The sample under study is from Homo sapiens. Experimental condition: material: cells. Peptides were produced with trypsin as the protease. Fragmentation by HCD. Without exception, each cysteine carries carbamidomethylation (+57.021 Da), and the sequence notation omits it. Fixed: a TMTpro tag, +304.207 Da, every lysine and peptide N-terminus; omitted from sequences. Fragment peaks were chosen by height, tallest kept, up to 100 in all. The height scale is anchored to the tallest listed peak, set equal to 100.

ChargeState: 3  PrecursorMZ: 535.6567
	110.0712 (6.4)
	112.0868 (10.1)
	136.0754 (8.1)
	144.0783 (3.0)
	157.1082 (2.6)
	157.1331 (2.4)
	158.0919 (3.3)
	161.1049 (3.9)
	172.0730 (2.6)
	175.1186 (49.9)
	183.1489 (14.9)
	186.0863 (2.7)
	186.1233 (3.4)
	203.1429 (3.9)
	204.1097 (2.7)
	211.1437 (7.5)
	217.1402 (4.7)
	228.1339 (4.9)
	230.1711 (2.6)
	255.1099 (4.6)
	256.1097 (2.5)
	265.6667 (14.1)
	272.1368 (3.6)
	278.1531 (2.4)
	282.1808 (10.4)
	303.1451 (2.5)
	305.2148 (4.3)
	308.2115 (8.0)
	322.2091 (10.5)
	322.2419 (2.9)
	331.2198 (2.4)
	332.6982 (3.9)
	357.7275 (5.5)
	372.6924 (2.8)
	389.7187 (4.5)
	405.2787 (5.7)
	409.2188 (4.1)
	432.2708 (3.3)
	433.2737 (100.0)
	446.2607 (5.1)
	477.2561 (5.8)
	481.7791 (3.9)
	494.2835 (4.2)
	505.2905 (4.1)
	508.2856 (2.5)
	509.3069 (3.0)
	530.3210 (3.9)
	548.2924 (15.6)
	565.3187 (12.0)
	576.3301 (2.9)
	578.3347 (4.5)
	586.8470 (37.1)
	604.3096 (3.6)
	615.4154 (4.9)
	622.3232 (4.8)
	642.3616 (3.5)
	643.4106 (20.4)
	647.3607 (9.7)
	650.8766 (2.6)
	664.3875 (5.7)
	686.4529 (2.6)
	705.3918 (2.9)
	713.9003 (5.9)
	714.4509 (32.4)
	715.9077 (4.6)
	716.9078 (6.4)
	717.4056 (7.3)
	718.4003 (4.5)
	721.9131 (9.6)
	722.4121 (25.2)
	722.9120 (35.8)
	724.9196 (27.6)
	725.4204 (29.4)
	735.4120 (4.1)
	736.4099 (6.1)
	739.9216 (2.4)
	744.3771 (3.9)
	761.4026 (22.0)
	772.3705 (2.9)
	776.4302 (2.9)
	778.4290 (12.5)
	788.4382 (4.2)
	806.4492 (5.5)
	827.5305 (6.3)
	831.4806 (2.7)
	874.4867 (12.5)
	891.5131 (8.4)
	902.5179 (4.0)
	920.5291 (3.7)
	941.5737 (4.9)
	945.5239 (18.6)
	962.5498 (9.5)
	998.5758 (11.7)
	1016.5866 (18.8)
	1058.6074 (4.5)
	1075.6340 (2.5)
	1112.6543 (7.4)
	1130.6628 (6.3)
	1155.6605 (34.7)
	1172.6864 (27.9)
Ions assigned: 175.1186 -> y1 | 331.2198 -> y2 | 494.2835 -> y3 | 565.3187 -> y4 | 664.3875 -> y5 | 332.6982 -> y5 2+ | 778.4290 -> y6 | 389.7187 -> y6 2+ | 891.5131 -> y7 | 446.2607 -> y7 2+ | 962.5498 -> y8 | 481.7791 -> y8 2+ | 1075.6340 -> y9 | 1172.6864 -> y10 | 586.8470 -> y10 2+ | 433.2737 -> b1 | 530.3210 -> b2 | 643.4106 -> b3 | 714.4509 -> b4 | 827.5305 -> b5 | 941.5737 -> b6 | 157.1082 -> y1-H2O | 158.0919 -> y1-NH3 | 477.2561 -> y3-NH3 | 548.2924 -> y4-NH3 | 647.3607 -> y5-NH3 | 761.4026 -> y6-NH3 | 874.4867 -> y7-NH3 | 945.5239 -> y8-NH3 | 1058.6074 -> y9-NH3 | 1155.6605 -> y10-NH3 | 578.3347 -> y10-NH3 2+ | 405.2787 -> a1 | 615.4154 -> a3 | 686.4529 -> a4 | 183.1489 -> internal PL-CO | 211.1437 -> internal PL | 228.1339 -> internal LN | 282.1808 -> internal PLA | 509.3069 -> internal PLALN | 112.0868 -> Imm-R-NH3 | 136.0754 -> Imm-Y | 305.2148 -> cleaved tag
First choice: QPLALNVAYRR (99%)
Chemical formula: C66[13C]7H122N20[15N]2O18
Error: -0.0 ppm
Share of listed intensity explained: 60%
Bonds covered: 10 of 10
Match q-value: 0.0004
Source protein: Interleukin enhancer-binding factor 2 (ILF2, Q12905)
Position in protein: 260-270
Order not shown by the fragments: none